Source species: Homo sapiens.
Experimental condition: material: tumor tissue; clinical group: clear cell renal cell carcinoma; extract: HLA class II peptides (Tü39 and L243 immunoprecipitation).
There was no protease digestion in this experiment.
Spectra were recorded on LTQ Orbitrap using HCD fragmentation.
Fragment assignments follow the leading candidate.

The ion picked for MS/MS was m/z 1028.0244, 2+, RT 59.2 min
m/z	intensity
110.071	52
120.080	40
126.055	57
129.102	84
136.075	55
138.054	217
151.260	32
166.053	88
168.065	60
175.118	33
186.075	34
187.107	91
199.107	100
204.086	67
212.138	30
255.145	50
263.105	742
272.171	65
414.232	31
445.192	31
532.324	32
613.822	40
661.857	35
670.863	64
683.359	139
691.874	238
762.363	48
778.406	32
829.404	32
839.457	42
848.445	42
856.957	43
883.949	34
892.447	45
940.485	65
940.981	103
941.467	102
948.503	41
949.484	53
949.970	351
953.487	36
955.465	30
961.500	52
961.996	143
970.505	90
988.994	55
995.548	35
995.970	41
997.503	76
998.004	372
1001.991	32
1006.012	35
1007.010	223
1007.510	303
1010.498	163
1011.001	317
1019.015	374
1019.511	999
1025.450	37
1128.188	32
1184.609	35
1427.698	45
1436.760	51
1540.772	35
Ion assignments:
120.080 → imm(F)
136.075 → imm(Y)
175.118 → y1
187.107 → a2
255.145 → y2-NH3
272.171 → y2
445.192 → b4
532.324 → y4
613.822 → y9 2+
683.359 → y10-NH3 2+
691.874 → y10 2+
762.363 → b12 2+
829.404 → b7
892.447 → b14 2+
948.503 → y7-NH3
961.500 → y15-H2O 2+
961.996 → y15-NH3 2+
970.505 → y15 2+
1019.015 → precursor-H2O 2+
1019.511 → precursor-NH3 2+
First choice: DVETIDRFNNYRLFPR (90%)
Mods: none; Formula: C92H139N27O27; Mass error: +0.4 ppm; Backbone bonds with an ion: 7 of 15; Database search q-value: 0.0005; Species: Homo sapiens